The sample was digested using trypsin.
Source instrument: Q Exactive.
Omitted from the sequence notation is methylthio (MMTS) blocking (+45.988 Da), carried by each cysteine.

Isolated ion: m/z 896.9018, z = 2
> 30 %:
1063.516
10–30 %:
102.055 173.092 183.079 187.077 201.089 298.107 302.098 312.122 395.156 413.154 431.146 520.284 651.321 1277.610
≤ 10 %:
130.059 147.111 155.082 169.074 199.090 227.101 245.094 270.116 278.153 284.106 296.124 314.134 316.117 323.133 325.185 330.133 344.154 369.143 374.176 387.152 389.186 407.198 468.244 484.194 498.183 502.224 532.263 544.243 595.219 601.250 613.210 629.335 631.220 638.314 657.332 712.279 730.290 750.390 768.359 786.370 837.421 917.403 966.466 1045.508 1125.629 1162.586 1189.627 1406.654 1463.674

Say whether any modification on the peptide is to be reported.
No, there is none to report.

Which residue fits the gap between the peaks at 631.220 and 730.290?
Gap 99.070: valine (V), residue mass 99.068.

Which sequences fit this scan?
EAEGEDVPESVMLEMK
P(correct): 0.99

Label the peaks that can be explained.
y9: 1063.516
b2: 201.089
b2-H2O: 183.079
a1: 102.055
internal GED: 302.098
y11: 1277.610
internal EGE-H2O: 298.107
a2: 173.092
y5: 651.321
b3-H2O: 312.122
y4: 520.284
y10: 1162.586
y7: 837.421
y13: 1463.674
b4-H2O: 369.143
y2: 278.153
internal EGE: 316.117
b6-H2O: 613.210
b6: 631.220
internal PE: 227.101
internal PESVM: 544.243
b5-H2O: 498.183
y1: 147.111
b3: 330.133
internal PES: 314.134
y9++: 532.263
internal PESVML: 657.332
y3: 407.198
y8: 966.466
y3-H2O: 389.186
internal MLE: 374.176
b4: 387.152
y6: 750.390
y9-H2O: 1045.508
y12: 1406.654
b7: 730.290
internal PES-H2O: 296.124
b7-H2O: 712.279

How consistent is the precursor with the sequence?
The m/z should be 896.9026 in theory, so the error is -0.9 ppm.

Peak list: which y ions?
y1, y2, y3, y4, y5, y6, y7, y8, y9, y10, y11, y12 and y13.